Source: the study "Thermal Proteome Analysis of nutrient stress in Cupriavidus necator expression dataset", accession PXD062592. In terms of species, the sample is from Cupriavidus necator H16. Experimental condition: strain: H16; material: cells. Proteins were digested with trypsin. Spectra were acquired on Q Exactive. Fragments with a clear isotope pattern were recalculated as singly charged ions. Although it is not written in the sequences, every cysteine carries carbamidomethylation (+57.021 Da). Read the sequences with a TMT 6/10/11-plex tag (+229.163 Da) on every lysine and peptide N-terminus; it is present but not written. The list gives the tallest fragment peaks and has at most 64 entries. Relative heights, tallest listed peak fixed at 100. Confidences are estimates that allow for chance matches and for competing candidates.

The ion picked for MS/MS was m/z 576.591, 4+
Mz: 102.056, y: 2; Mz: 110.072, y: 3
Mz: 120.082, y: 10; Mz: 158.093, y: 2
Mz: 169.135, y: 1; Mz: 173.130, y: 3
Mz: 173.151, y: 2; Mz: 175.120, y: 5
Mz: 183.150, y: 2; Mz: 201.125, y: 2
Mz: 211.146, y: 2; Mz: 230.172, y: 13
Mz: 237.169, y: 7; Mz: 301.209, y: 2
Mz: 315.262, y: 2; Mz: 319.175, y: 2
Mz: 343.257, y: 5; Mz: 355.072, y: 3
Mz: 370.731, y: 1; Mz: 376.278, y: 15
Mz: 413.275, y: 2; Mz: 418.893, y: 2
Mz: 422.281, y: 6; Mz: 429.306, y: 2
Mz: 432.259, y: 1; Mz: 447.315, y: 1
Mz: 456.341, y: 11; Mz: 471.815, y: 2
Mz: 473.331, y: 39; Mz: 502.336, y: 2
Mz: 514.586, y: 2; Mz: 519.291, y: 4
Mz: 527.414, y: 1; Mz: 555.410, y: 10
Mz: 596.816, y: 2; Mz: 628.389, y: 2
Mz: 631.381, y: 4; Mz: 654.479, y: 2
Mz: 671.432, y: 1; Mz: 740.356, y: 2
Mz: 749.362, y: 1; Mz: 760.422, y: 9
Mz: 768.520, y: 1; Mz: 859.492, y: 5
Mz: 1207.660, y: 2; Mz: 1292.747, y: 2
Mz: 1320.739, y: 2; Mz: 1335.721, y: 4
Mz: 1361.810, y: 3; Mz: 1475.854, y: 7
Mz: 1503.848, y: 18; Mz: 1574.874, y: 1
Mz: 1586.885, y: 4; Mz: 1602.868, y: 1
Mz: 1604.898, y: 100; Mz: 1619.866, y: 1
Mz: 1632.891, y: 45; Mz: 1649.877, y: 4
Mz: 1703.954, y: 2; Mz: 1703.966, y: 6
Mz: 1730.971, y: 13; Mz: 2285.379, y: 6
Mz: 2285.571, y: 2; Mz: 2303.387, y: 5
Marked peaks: 230.17 tag ion, 237.17 y(2)++, 315.26 a(1), 343.26 b(1), 376.28 y(1), 456.34 b(2), 473.33 y(2), 527.41 a(3), 555.41 b(3), 654.48 b(4), 768.52 b(6), 1207.66 y(9), 1335.72 y(11), 1604.90 a(15), 1632.89 b(15), 1649.88 y(15)
Possible sequences:
#1 ILVVGGSLGAAALNEVVPK, carrying a calcium ion in place of two protons (+37.947 Da) at an undetermined site (prob. 0.90)
From protein: UDP-N-acetylglucosamine--N-acetylmuramyl-(pentapeptide) pyrophosphoryl-undecaprenol N-acetylglucosamine transferase (murG, Q0K6M4); Protein's organism: Cupriavidus necator